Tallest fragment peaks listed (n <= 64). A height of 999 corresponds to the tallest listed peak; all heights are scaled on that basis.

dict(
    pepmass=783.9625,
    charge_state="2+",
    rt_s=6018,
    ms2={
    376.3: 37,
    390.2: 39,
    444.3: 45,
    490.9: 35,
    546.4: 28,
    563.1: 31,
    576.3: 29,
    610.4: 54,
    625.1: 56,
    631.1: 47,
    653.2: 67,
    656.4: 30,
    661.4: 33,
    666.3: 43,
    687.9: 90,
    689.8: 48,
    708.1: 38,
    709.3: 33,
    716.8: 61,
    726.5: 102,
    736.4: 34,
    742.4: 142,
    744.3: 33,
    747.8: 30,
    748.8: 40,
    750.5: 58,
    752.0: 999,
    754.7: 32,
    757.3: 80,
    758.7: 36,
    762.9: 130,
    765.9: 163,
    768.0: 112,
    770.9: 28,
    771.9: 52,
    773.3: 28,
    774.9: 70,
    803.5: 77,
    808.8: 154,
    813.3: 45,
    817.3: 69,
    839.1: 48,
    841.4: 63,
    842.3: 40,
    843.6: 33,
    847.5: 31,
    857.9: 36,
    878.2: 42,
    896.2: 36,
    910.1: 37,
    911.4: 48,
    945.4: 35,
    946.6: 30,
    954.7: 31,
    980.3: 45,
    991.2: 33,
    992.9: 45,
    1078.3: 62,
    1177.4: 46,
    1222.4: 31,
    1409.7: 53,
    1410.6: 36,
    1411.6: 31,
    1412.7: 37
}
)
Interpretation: [TMT6plex]-VDLVTM[Oxidation]VTSK[TMT6plex] [probable]
Modifications: a TMT 6/10/11-plex tag on the N-terminus, oxidation on M6 and a TMT 6/10/11-plex tag on K10 | Monoisotopic mass: 1565.9104 Da | Precursor mass error: +0.0 ppm | Matched intensity: 6% | Cleavages seen: 4 of 9 | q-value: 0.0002 | Protein match: Glutamine-dependent NAD(+) synthetase (NADSYN1, Q6IA69) | Position in protein: 213-222 | Observed mass: 1565.910 Da | Residues the ladder does not order: V1-D2, L3-V4, M6-S9
Assigned peaks: y1 at 376.3 | b2 at 444.3 | y3-H2O at 546.4 | b4 at 656.4 | b5 at 757.3 | y6 at 911.4

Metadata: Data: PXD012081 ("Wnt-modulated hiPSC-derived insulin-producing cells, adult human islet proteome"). Origin (species): Homo sapiens. Sample details: run type: fraction series; material: hiPSC-derived pancreatic endocrine cells and adult pancreatic islets (mixed in TMT pool); extract: basic pH reversed-phase peptide fraction. Enzyme used for proteolysis: trypsin. Instrument used: Orbitrap Fusion. Fragmentation used: CID. Fragments were measured at unit resolution, so match them within 0.5 m/z.